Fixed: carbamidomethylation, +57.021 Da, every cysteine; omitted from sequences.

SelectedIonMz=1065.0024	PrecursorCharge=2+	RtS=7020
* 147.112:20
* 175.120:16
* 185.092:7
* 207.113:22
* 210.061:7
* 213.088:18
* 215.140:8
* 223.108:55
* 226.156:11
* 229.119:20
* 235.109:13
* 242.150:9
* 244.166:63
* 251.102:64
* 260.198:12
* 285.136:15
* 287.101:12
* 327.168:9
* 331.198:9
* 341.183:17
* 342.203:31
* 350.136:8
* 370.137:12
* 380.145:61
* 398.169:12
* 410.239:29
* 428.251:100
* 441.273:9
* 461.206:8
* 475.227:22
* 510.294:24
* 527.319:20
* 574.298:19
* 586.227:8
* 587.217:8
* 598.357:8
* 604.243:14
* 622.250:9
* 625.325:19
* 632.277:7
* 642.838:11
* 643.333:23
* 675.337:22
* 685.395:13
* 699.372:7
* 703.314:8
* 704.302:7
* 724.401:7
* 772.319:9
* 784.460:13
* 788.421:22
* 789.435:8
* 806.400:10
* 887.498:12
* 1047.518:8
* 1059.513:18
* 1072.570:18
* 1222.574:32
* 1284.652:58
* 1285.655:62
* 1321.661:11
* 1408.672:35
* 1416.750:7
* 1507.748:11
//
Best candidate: SFDGNTVSVYCDVSAVPSPK 99%
Modifications: only the fixed ones | Monoisotopic mass: 2127.9783 Da | Precursor error: +5.6 ppm | Explained intensity: 40% | Backbone bonds with an ion: 15 of 19 | Protein match: NCAM (Neural cell adhesion molecule) homolog (ncam-1, Q8MQ86) | Taxon: Caenorhabditis elegans | Precursor neutral mass: 2127.990 Da
Ion assignments:
147.112 y1
207.113 a2
226.156 y2-H2O
235.109 b2
244.166 y2
287.101 DGN internal
331.198 y3
350.136 b3
410.239 y4-H2O
428.251 y4
510.294 y5-NH3
527.319 y5
598.357 y6
604.243 b6-H2O
622.250 b6
685.395 y7
703.314 b7-H2O
704.302 b7-NH3
784.460 y8
1059.513 y10
1222.574 y11
1321.661 y12
1408.672 y13
1507.748 y14

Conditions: Species in the dataset: Caenorhabditis elegans and Homo sapiens. The digest was prepared with trypsin. The instrument was Q Exactive HF, and the fragmentation method was HCD.